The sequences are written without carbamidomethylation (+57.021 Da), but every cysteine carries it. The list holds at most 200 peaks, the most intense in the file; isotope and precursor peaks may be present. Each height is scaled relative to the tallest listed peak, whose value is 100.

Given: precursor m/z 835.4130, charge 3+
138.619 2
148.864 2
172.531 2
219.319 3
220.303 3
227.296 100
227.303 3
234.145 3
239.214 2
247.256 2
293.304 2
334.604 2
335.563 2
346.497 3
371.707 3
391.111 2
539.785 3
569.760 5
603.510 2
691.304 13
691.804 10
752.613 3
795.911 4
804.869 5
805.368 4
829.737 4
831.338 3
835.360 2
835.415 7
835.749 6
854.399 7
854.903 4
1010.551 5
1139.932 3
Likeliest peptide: DELLRHDSGDQDINVVSTYISK (confidence 0.90)
Elemental formula: C106H170N30O40
Error: -0.8 ppm
Cleavages seen: 6 of 21
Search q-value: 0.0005
From protein: 5'-nucleotidase (NT5E, P21589)
Position in protein: 513-534
Organism: Homo sapiens
Assigned peaks:
- b12++, 691.304
- b12++ isotope, 691.804
- prec+++, 835.415
- b15++, 854.399
- prec+++ isotope, 835.749
- y9, 1010.551
- b14++, 804.869
- b10++, 569.760
- b14++ isotope, 805.368
- prec-NH3+++, 829.737
- b15++ isotope, 854.903
- y2, 234.145

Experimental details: The sample was sourced from Homo sapiens. Tissue was pulverised and extracted in RIPA buffer. EVs were isolated by collagenase digestion, size exclusion chromatography and density gradient ultracentrifugation. Digestion used the PreOmics iST kit (Lys-C/trypsin). Label-free LC-MS/MS was run on an Orbitrap Exploris 480. The proteins had been digested by trypsin. Spectra were recorded on Orbitrap Exploris 480 using HCD fragmentation.